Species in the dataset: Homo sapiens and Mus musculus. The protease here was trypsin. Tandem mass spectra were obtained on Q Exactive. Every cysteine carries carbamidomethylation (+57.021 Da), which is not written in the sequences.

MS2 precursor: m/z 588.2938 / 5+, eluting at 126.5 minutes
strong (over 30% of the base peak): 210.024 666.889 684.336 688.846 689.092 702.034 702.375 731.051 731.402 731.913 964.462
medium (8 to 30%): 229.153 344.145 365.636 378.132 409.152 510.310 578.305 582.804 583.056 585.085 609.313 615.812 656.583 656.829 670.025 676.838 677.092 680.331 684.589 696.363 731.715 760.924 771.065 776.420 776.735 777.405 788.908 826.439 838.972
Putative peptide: WEYMHSPSENSKEAEILEVLRHPR
Probability: 90%
PTMs: none | Monoisotopic mass: 2936.4239 Da | Error: +3.0 ppm | Intensity explained: 25% | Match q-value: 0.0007 | From protein: Oxygen-dependent coproporphyrinogen-III oxidase, mitochondrial (CPOX, P36551) | Position in protein: 427-450 | Taxon: Homo sapiens | Measured neutral mass: 2936.433 Da
Peak labels: {"510.310": "y8²⁺", "666.889": "y11²⁺", "731.402": "y12²⁺", "838.972": "y14²⁺", "702.034": "y18³⁺", "731.051": "y19³⁺", "776.735": "y20³⁺"}